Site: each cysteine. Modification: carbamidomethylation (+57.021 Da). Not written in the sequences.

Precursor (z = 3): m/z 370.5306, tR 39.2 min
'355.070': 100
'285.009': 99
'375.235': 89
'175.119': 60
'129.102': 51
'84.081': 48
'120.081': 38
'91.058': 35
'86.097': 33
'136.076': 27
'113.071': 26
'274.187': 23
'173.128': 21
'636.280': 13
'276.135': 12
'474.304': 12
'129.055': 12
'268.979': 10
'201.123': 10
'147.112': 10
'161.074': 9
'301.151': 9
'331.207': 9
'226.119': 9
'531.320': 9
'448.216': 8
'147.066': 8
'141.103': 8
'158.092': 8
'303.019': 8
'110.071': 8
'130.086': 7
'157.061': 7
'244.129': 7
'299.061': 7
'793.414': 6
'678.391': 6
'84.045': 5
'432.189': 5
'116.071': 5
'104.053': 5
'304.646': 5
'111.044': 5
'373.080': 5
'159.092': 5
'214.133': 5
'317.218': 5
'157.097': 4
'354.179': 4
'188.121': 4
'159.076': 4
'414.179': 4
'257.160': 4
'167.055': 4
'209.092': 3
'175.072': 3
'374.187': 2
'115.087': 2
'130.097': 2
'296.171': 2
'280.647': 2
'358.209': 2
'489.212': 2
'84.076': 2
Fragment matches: y1 +R at 175.119, y2 +V at 274.187, y3 +T at 375.235, y3++ at 188.121, y4 +V at 474.304, y5 +G at 531.320, y6 +F at 678.391, y7 +D at 793.414, b4 at 432.189, b6 +FG at 636.280, y1-NH3 at 158.092, y2-NH3 at 257.160, y3-NH3 at 358.209, b4-H2O at 414.179, a2 at 161.074, KDFG internal at 448.216, imm K-NH3 at 84.081, imm M at 104.053, imm F at 120.081
Peptide: GMKDFGVTVR (very high)
Mass error: +0.1 ppm | Matched intensity: 37% | Backbone bonds with an ion: 7 of 9 | Source protein: Adenosine deaminase (DPMN_046898, A0A9D4HYM2) | Precursor neutral mass: 1108.570 Da

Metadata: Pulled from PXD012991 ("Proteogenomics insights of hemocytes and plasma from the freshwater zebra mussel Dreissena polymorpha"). The sample analysed here came from Dreissena polymorpha. Proteins run briefly into SDS-PAGE, excised as a single band, trypsin digested; peptides analysed by LC-MS/MS on a Q Exactive HF. Protease for the digest: trypsin.